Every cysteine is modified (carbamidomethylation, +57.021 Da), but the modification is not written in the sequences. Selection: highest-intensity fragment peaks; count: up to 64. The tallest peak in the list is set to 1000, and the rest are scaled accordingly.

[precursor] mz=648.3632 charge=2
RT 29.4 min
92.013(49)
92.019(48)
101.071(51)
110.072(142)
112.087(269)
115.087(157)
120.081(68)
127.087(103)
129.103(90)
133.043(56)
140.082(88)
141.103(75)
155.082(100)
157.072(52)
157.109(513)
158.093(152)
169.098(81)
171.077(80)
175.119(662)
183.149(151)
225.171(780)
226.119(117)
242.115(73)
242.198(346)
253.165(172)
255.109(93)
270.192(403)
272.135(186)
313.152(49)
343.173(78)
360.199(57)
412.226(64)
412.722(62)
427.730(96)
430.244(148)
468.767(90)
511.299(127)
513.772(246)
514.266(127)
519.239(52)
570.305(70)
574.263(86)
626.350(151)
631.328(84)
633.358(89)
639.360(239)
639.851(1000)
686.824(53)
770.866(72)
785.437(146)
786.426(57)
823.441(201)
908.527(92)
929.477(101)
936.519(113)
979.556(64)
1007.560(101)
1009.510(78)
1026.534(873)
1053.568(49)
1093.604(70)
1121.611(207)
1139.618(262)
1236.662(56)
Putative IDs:
  RIPGSPTNLANR, probability 0.99
Formula: C54H94N20O17
Monoisotopic mass: 1294.7106 Da
Intensity explained: 68%
Bond coverage: 8 of 11
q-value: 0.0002
Peak assignments:
* 112.087 = imm(R-NH3)
* 127.087 = int(PG-CO)
* 155.082 = int(PG)
* 157.109 = y1-H2O
* 158.093 = y1-NH3
* 175.119 = y1
* 242.115 = int(PGS)
* 242.198 = a2
* 253.165 = b2-NH3
* 270.192 = b2
* 272.135 = y2-NH3
* 313.152 = int(PTN)
* 343.173 = y3-NH3
* 360.199 = y3
* 412.226 = b8++
* 427.730 = y8-H2O++
* 468.767 = b9++
* 511.299 = b5
* 513.772 = y10++
* 570.305 = y11++
* 639.360 = precursor-H2O++
* 639.851 = precursor-NH3++
* 785.437 = y7
* 823.441 = b8
* 908.527 = a9
* 929.477 = y9
* 936.519 = b9
* 1007.560 = b10
* 1009.510 = y10-NH3
* 1026.534 = y10
* 1121.611 = b11
* 1139.618 = y11

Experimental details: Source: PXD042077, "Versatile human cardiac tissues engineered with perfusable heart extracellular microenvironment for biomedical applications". Sample source (organism): Sus scrofa domesticus. Proteolysis was carried out with trypsin. Fragment spectra were generated by HCD and measured on Q Exactive HF.